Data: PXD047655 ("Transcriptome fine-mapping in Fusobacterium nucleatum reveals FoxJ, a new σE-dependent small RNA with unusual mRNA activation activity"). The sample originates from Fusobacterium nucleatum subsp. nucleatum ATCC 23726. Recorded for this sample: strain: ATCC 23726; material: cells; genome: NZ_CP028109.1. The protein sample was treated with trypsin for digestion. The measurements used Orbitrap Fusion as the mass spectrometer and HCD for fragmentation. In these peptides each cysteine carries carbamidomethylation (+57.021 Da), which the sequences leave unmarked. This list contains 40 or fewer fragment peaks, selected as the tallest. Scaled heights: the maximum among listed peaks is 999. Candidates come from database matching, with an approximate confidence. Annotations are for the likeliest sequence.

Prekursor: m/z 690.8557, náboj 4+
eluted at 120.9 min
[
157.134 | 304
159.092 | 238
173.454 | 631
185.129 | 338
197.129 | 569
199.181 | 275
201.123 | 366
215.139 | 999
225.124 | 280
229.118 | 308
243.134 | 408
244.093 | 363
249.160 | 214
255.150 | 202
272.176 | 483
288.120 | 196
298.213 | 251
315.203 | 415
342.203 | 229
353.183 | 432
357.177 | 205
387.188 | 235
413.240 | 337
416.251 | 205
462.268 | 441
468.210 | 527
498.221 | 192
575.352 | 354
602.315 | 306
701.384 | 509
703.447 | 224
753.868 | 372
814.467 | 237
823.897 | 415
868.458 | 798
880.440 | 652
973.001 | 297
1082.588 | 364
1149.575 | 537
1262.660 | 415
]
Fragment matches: no ion series assigned
Putative peptide: unassigned
Observed mass: 2759.394 Da